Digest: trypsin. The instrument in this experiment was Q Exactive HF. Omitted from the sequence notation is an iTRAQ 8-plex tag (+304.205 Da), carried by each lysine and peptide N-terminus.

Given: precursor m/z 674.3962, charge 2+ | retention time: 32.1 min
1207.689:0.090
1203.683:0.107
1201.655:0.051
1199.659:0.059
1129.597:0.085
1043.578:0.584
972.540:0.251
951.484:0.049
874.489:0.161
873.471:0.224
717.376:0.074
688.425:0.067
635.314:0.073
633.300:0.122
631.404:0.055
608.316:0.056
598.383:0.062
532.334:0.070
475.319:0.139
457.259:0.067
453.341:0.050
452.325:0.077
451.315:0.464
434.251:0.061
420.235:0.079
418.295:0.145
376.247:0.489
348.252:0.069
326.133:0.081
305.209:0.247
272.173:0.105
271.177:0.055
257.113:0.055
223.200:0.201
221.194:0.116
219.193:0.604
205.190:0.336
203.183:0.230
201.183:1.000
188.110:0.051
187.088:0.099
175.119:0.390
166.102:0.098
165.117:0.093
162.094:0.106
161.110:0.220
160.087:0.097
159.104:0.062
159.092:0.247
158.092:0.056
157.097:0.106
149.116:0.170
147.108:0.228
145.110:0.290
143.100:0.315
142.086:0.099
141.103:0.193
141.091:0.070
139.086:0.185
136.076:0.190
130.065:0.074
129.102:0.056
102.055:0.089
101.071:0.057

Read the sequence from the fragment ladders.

At charge 2+, a precursor m/z of 674.3962 gives a neutral mass of 1346.778 Da.

y ladder, read from the C-terminal end, beginning with water plus a proton (19.018):
y1 175.119: +156.101 = R
y ion 717.376: +542.257 = residues left unassigned
y ion 873.471: +156.095 = a mass that would fit R, or G + V
y ion 972.540: +99.069 = V
From the last y ion to the intact peptide (MH+): 375.25 = A with the terminal +304.21

In the b series, reading runs from the N-terminus and begins at a proton (1.007):
b1 376.247: +375.240 = A with the terminal +304.21
b2 475.319: +99.072 = V
b3 532.334: +57.015 = G
b4 631.404: +99.070 = V
b5 688.425: +57.021 = G
b6 874.489: +186.064 = W
Remainder from the last b ion to MH+ minus water: 455.29 = residues left unassigned

Across the two ladders, b 874.489 to the complement of y 175.119: 299.18 = residues left unassigned

So far the sequence reads AVGVGW[299.18]R, with masses in place of the unread parts.

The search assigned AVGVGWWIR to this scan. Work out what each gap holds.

- WI: calculated 299.163, observed 299.18
Whole peptide: calculated 1346.777 Da, measured 1346.778.

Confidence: secure, 99%
Ions assigned:
y1-NH3+ 158.092
Imm-W 159.092
y1+ 175.119
y2-NH3+ 271.177
intact tag 305.209
a1+ 348.252
b1+ 376.247
y3-NH3+ 457.259
b2+ 475.319
b3+ 532.334
b4+ 631.404
b5+ 688.425
y5+ 717.376
y7+ 873.471
b6+ 874.489
y8+ 972.540